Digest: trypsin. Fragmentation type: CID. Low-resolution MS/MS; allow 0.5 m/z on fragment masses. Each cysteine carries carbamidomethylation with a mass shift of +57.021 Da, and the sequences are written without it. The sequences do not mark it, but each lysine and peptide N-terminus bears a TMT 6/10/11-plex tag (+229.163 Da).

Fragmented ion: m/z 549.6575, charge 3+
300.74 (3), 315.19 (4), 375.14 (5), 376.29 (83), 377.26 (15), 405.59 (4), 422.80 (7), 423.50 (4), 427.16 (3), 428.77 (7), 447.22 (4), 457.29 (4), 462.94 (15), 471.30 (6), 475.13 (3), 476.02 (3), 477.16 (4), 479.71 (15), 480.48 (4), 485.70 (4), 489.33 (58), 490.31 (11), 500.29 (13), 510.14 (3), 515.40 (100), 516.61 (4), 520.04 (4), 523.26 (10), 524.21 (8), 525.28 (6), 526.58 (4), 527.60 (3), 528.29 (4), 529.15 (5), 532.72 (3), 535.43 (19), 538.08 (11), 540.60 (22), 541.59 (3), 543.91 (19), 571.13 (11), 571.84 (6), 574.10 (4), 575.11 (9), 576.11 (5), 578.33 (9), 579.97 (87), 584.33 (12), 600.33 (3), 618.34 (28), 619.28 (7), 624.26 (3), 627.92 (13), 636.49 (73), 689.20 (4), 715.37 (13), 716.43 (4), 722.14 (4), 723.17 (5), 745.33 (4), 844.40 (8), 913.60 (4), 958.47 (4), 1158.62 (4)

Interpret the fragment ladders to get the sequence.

For the precursor at m/z 549.6575 in charge state 3+, the neutral mass is 1645.951 Da.

The y ladder begins at 19.018 (water plus a proton) and is read from the C-terminus:
y1 376.29: +357.27 = K(+229.16)
y2 489.33: +113.04 = L/I
y3 618.34: +129.01 = E
From the end of the y ladder to the whole peptide (MH+): 1028.62 = a stretch of undetermined residues

The b series is read from the N-terminus and starts from a proton (1.007):
b? 584.33: +583.32 = a stretch of undetermined residues
b? 715.37: +131.04 = M
b? 844.40: +129.03 = E
b? 958.47: +114.07 = N

Joining the ladders at b 958.47 and y 618.34: 71.16 = A

That gives (583.32 Da)MENAELK; these steps do not settle the rest. Mass does not tell L from I, so L stands for either.

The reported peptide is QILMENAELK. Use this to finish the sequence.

- [TMT6plex]-QIL: calculated 583.390, observed 583.32
Whole peptide: calculated 1645.948 Da, measured 1645.951.

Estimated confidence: 99%
Annotated peaks: 376.29 [y1], 489.33 [y2], 618.34 [y3], 584.33 [b3], 715.37 [b4], 844.40 [b5], 422.80 [b5^2+], 958.47 [b6], 479.71 [b6^2+], 515.40 [b7^2+], 579.97 [b8^2+], 636.49 [b9^2+], 600.33 [y3-18], 523.26 [y7-18^2+], 543.91 [p-18^3+], 377.26 [y1 isotope], 490.31 [y2 isotope], 619.28 [y3 isotope], 716.43 [b4 isotope]